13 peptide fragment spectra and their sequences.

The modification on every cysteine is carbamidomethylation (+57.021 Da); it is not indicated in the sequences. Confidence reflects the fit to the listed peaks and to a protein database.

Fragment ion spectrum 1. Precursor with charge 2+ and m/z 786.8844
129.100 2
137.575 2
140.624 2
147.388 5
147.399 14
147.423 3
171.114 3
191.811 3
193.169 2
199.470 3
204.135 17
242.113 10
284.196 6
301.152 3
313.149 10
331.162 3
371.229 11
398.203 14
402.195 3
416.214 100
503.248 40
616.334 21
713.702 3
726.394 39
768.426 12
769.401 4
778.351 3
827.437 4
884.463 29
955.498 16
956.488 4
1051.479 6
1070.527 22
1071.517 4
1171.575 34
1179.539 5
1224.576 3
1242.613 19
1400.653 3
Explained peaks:
m/z 726.39: y8
m/z 827.44: y9
m/z 884.46: y10
m/z 955.50: y11
m/z 1070.53: y12
m/z 1171.58: y13
m/z 1242.61: y14
m/z 331.16: b4
m/z 402.20: b5
m/z 503.25: b6
m/z 242.11: b3-18
m/z 313.15: b4-18
Peptide matches:
* ATSAATDAGTPTGAGPAR (confidence 0.90)
Cleavages seen: 7 of 17
Protein: Ubiquitin-like protein 7 (LOC113503372, A0A7E5WJV0)

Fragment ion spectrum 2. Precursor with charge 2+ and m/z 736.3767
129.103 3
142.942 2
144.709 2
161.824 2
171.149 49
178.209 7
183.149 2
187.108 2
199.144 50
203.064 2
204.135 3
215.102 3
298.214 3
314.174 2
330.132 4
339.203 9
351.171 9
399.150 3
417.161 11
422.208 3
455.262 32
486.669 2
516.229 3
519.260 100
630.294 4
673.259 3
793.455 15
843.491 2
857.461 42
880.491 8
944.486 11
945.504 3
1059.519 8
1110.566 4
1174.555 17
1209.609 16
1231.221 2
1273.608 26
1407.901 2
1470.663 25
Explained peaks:
m/z 204.14: y2
m/z 351.17: y3
m/z 422.21: y4
m/z 519.26: y5
m/z 857.46: y8
m/z 944.49: y9
m/z 1059.52: y10
m/z 1174.56: y11
m/z 1273.61: y12
m/z 199.14: b2
m/z 298.21: b3
m/z 129.10: y1-18
m/z 187.11: y2-17
m/z 455.26: y5-64
m/z 630.29: y6-17
m/z 793.46: y8-64
m/z 880.49: y9-64
m/z 1209.61: y12-64
m/z 171.15: a2
m/z 215.10: internal-VD
m/z 314.17: internal-VVD
m/z 330.13: internal-VDD
m/z 339.20: internal-PLQ
m/z 417.16: internal-VDDS
Peptide matches:
* VVVDDSPLQPAM[Oxidation]GK (confidence 0.99)
Cleavages seen: 9 of 13

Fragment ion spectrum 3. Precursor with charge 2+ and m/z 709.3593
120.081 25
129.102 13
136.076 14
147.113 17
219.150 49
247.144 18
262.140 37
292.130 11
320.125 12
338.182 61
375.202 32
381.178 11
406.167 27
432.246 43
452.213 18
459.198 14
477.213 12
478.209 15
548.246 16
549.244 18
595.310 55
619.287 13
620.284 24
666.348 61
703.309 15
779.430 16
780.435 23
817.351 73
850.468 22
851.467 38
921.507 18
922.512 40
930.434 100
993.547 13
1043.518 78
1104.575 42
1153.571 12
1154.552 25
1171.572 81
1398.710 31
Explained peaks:
m/z 338.18: y2
m/z 703.31: y5
m/z 817.35: y6
m/z 930.43: y7
m/z 1043.52: y8
m/z 1171.57: y9
m/z 247.14: b2
m/z 375.20: b3
m/z 1153.57: y9-18
m/z 1154.55: y9-17
m/z 219.15: a2
m/z 120.08: imm F
m/z 136.08: imm Y
Peptide matches:
* FVQLLNYSDYR (confidence 0.99)
Cleavages seen: 6 of 10
Protein: Tubulin-specific chaperone D (LOC113500838, A0A7E5WAT0)

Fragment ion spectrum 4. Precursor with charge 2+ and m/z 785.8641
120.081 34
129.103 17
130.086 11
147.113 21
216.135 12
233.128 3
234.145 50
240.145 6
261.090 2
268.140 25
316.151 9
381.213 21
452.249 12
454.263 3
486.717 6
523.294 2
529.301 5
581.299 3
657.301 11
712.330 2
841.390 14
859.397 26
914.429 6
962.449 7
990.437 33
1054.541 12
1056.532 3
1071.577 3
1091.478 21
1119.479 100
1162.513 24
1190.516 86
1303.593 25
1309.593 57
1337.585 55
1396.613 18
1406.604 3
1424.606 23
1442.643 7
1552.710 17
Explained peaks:
m/z 147.11: y1
m/z 234.15: y2
m/z 381.21: y3
m/z 452.25: y4
m/z 581.30: y5
m/z 712.33: y6
m/z 914.43: y8
m/z 1303.59: y11
m/z 268.14: b2
m/z 657.30: b5
m/z 859.40: b7
m/z 990.44: b8
m/z 1119.48: b9
m/z 1190.52: b10
m/z 1337.59: b11
m/z 1424.61: b12
m/z 129.10: y1-18
m/z 130.09: y1-17
m/z 216.14: y2-18
m/z 841.39: b7-18
m/z 486.72: b8-18^2
m/z 1406.60: b12-18
m/z 240.15: a2
m/z 1091.48: a9
m/z 1162.51: a10
m/z 1309.59: a11
m/z 1396.61: a12
m/z 261.09: internal-ME
m/z 120.08: imm F
Peptide matches:
* [Gln->pyro-Glu]-QRPYETTMEAFSK (confidence 0.99)
Cleavages seen: 8 of 12

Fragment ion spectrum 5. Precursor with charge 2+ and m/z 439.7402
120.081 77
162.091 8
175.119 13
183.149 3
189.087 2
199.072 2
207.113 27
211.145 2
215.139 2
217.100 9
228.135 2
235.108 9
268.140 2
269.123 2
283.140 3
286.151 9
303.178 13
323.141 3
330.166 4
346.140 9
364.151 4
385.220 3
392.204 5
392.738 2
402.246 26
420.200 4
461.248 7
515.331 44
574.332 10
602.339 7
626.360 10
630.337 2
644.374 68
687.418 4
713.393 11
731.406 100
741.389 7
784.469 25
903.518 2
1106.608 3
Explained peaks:
m/z 175.12: y1
m/z 303.18: y2
m/z 402.25: y3
m/z 515.33: y4
m/z 644.37: y5
m/z 731.41: y6
m/z 235.11: b2
m/z 364.15: b3
m/z 286.15: y2-17
m/z 385.22: y3-17
m/z 626.36: y5-18
m/z 713.39: y6-18
m/z 217.10: b2-18
m/z 346.14: b3-18
m/z 207.11: a2
m/z 228.14: internal-VQ
m/z 330.17: internal-SEL
m/z 120.08: imm F
Peptide matches:
* FSELVQR (confidence 0.99)
Cleavages seen: 6 of 6
Protein: Retinal dehydrogenase 1-like (LOC113500921, A0A7E5WB64)

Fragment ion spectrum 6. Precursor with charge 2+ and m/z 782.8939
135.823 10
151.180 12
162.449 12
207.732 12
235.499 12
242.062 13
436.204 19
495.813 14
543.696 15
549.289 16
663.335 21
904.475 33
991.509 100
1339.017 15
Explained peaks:
m/z 436.20: y4
m/z 549.29: y5
m/z 663.34: y6
m/z 904.48: y8
m/z 991.51: y9
Peptide matches:
* ASTSNLSQINLSDSK (confidence 0.90)
Cleavages seen: 5 of 14
Protein: Breast cancer type 1 susceptibility protein-like isoform X1 (LOC113497643, A0A7E5VXI2)

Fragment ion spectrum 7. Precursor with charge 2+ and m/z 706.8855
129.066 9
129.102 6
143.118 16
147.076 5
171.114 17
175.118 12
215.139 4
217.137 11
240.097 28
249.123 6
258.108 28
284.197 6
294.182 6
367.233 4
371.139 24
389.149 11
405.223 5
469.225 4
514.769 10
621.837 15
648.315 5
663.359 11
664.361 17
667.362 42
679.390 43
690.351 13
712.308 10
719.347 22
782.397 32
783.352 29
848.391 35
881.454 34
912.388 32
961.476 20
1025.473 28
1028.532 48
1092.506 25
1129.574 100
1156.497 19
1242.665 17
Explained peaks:
m/z 175.12: y1
m/z 667.36: y5
m/z 782.40: y6
m/z 881.45: y7
m/z 1028.53: y8
m/z 514.77: y8^2
m/z 1129.57: y9
m/z 1242.67: y10
m/z 621.84: y10^2
m/z 171.11: b2
m/z 284.20: b3
m/z 367.23: b4-18
m/z 143.12: a2
m/z 215.14: internal-IT
m/z 249.12: internal-TF
Peptide matches:
* AVITFVDHQVQR (confidence 0.99)
Cleavages seen: 7 of 11

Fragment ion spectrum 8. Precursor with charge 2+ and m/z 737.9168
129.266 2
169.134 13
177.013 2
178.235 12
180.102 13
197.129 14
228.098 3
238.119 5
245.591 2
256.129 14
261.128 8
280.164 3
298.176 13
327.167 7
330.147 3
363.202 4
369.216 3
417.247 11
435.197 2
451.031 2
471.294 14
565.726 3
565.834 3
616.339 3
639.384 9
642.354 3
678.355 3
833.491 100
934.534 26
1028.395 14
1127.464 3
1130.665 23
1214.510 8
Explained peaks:
m/z 471.29: y5
m/z 639.38: y7
m/z 833.49: y9
m/z 417.25: y9^2
m/z 934.53: y10
m/z 1130.67: y12
m/z 565.83: y12^2
m/z 642.35: b7
m/z 256.13: b3-18
m/z 327.17: b4-18
m/z 169.13: internal-PV-28
m/z 197.13: internal-PV
m/z 280.16: internal-PVT-18
m/z 298.18: internal-PVT
m/z 363.20: internal-PPPA
m/z 369.22: internal-APVT
Peptide matches:
* VSSAPVTPPPAPGVAK (confidence 0.90)
Cleavages seen: 5 of 15
Protein: Poly(A)-specific ribonuclease PARN-like (LOC113492176, A0A7E5VAL8)

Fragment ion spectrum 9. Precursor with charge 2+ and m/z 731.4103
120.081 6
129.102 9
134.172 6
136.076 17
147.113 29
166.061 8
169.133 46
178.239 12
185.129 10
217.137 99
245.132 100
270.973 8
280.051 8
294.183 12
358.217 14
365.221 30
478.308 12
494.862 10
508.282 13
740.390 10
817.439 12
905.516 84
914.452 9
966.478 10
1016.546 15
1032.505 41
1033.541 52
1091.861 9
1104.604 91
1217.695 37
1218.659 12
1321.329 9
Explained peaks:
m/z 147.11: y1
m/z 294.18: y2
m/z 365.22: y3
m/z 478.31: y4
m/z 905.52: y8
m/z 1104.60: y10
m/z 1217.70: y11
m/z 245.13: b2
m/z 358.22: b3
m/z 129.10: y1-18
m/z 817.44: y7-17
m/z 1016.55: y9-17
m/z 508.28: y9-18^2
m/z 217.14: a2
m/z 185.13: internal-LA
m/z 120.08: imm F
Peptide matches:
* LMLAQAQEVIAFK (confidence 0.99)
Cleavages seen: 7 of 12
Protein: Programmed cell death 6-interacting protein (LOC113493341, A0A7E5VFQ6)

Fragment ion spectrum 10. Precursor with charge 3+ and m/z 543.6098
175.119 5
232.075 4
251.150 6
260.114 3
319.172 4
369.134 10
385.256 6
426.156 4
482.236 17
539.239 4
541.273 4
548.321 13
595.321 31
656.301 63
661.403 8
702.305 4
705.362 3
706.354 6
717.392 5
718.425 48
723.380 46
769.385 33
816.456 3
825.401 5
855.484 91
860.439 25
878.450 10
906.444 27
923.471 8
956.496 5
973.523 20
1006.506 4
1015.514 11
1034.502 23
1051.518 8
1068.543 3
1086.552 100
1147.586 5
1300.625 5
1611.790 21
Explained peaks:
m/z 175.12: y1
m/z 319.17: y3
m/z 482.24: y4
m/z 595.32: y5
m/z 723.38: y6
m/z 860.44: y7
m/z 973.52: y8
m/z 1300.63: y11
m/z 541.27: b5
m/z 656.30: b6
m/z 769.39: b7
m/z 906.44: b8
m/z 1034.50: b9
m/z 1147.59: b10
m/z 705.36: y6-18
m/z 706.35: y6-17
m/z 956.50: y8-17
m/z 878.45: a8
m/z 1006.51: a9
m/z 251.15: internal-IH
Peptide matches:
* ATRPDDIHQLYSGR (confidence 0.99)
Cleavages seen: 9 of 13
Protein: Probable aminopeptidase NPEPL1 isoform X1 (LOC113494458, A0A7E5VJU0)

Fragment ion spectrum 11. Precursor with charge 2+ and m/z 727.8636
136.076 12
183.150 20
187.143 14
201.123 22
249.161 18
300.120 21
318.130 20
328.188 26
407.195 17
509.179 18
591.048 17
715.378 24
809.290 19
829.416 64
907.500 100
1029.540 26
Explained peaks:
m/z 407.20: y3
m/z 907.50: y8
m/z 318.13: b3
m/z 300.12: b3-18
Peptide matches:
* TSEMVTSAIKEMK (confidence 0.90)
Cleavages seen: 3 of 12
Protein: Histone H1C-like (LOC113507344, A0A7E5X0Q8)

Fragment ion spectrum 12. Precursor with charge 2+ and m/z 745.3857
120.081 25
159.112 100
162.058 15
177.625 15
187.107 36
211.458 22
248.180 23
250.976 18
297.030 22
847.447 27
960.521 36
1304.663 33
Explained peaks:
m/z 847.45: y7
m/z 960.52: y8
m/z 187.11: b2
m/z 159.11: a2
Peptide matches:
* SVDDILESIEELK (confidence 0.90)
Cleavages seen: 3 of 12
Protein: Probable oligoribonuclease (LOC113505363, A0A7E5WSM9)

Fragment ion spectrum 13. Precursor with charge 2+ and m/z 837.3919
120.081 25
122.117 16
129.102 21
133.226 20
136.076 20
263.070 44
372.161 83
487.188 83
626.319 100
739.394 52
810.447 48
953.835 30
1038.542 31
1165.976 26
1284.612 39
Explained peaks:
m/z 626.32: y5
m/z 739.39: y6
m/z 810.45: y7
m/z 1038.54: y9
m/z 1284.61: y11
m/z 129.10: y1-18
m/z 372.16: b3-18
m/z 487.19: b4-18
m/z 263.07: internal-M[Oxidation]D
m/z 136.08: imm Y
Peptide matches:
* EIM[Oxidation]DMDLALSTYQK (confidence 0.90)
Cleavages seen: 5 of 13

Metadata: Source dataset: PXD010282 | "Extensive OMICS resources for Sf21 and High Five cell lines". The study's record names Spodoptera frugiperda and Trichoplusia ni. Cleavage enzyme: trypsin. Multiply charged fragments may be listed at their singly charged m/z, since the data were charge-deconvoluted.